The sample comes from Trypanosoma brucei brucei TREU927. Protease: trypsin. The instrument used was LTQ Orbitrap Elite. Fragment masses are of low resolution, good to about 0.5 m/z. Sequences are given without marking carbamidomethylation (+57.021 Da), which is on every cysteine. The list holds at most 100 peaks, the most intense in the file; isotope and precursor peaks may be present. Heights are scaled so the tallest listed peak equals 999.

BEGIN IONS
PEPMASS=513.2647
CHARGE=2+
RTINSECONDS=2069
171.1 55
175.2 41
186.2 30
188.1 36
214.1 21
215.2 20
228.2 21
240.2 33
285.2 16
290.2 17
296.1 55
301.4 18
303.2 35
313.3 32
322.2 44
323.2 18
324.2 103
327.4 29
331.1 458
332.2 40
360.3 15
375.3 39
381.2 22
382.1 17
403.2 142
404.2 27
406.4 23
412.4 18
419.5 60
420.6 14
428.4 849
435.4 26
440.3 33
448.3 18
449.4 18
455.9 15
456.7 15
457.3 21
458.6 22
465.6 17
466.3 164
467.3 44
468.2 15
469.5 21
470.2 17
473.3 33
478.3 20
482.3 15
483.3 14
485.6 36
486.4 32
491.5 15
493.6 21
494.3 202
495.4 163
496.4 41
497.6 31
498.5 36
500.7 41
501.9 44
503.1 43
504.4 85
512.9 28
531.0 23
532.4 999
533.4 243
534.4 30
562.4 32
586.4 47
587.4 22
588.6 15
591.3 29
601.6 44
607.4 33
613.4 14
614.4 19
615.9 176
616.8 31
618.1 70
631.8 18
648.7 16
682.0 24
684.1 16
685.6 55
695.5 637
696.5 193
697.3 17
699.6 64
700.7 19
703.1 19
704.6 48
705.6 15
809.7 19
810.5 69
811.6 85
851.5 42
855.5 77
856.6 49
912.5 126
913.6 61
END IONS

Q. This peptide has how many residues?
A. The peptide is 8 residues long.

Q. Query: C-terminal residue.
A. Arginine, written R.

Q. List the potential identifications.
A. LGCYPIFR (near certain)

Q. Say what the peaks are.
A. 532.4 (y4), 428.4 (y6^2), 695.5 (y5), 331.1 (b3), 533.4 (y4 M+1), 494.3 (b4), 696.5 (y5 M+1), 466.3 (a4), 912.5 (y7), 504.4 (precursor-H2O^2), 855.5 (y6), 913.6 (y7 M+1), 171.1 (b2), 856.6 (y6 M+1), 322.2 (y2), 851.5 (b7), 175.2 (y1), 303.2 (a3), 591.3 (b5), 435.4 (y3)